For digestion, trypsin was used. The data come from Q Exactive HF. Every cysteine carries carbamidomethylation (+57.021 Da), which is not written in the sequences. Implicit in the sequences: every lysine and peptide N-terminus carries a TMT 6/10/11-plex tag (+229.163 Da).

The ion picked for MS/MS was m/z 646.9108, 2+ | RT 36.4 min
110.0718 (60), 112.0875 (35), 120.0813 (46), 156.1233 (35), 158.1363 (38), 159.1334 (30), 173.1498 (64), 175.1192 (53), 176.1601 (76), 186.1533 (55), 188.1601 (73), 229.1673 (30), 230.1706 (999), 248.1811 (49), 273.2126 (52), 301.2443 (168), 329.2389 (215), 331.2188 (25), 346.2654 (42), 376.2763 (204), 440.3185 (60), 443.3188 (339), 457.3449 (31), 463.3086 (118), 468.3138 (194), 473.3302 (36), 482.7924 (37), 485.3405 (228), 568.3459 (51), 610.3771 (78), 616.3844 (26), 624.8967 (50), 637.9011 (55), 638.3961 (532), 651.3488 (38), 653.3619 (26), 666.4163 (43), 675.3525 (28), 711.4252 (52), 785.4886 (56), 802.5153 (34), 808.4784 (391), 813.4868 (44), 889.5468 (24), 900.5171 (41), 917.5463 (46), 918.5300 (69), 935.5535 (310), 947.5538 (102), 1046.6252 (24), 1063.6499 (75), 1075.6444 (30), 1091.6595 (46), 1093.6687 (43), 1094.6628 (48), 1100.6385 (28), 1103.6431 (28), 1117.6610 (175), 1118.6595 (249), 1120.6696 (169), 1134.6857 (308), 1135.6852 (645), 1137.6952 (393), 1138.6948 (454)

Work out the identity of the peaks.
376.2763 y1 +K; 463.3086 y2 +S; 610.3771 y3 +F; 711.4252 y4 +T; 808.4784 y5 +P; 482.7924 y6^2 +R; 329.2389 b1 +V; 485.3405 b2 +R; 917.5463 b6; 947.5538 y6-NH3; 468.3138 b2-NH3; 666.4163 b4-NH3; 813.4868 b5-NH3; 900.5171 b6-NH3; 301.2443 a1; 457.3449 a2; 889.5468 a6; 637.9011 precursor-H2O^2; 638.3961 precursor-NH3^2; 112.0875 immonium R-NH3; 120.0813 immonium F; 230.1706 whole tag

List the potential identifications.
1) VRPTFSK, probability 99%

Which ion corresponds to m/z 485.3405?
m/z 485.3405: b2, the first 2 residues (VR), charge 1+.